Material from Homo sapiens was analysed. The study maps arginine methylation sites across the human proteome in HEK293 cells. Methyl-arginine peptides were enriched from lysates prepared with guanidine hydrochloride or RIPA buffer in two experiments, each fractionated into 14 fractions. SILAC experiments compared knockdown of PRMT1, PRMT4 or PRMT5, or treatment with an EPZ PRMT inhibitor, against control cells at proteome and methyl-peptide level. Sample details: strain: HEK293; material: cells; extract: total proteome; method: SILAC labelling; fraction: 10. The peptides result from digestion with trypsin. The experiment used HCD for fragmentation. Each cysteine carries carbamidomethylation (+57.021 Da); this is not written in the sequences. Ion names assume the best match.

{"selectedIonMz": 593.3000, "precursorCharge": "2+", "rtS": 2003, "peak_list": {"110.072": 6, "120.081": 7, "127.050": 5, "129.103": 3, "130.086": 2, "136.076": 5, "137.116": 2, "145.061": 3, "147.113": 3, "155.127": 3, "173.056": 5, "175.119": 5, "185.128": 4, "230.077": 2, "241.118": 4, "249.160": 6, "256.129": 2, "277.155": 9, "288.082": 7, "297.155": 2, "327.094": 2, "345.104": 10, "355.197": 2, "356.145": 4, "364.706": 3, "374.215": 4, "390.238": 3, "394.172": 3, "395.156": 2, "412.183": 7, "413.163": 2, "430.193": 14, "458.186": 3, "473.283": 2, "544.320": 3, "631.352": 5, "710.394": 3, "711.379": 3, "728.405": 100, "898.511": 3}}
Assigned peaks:
- 145.06: a2
- 173.06: b2
- 175.12: y1
- 230.08: internal-GDG
- 256.13: internal-PSA
- 288.08: b3
- 327.09: b4-H2O
- 345.10: b4
- 355.20: internal-GLPS
- 364.71: y7^2
- 374.22: y3
- 430.19: a5
- 458.19: b5
- 473.28: y4
- 544.32: y5
- 631.35: y6
- 710.39: y7-H2O
- 711.38: y7-NH3
- 728.41: y7
- 898.51: y9
Proposed sequence: N(+0.98)GDGLPSAVAQR
Match confidence: 90%
Alternatives: nothing close
PTMs: deamidation on N1 | Formula: C48H80N16O19 | Theoretical neutral mass: 1184.5786 Da | Backbone bonds with an ion: 9 of 11 | From protein: Nucleoporin NUP188 (NUP188, Q5SRE5) | Species: Homo sapiens | Neutral mass: 1184.585 Da | Stretches of unproven order: N1-G2, A10-Q11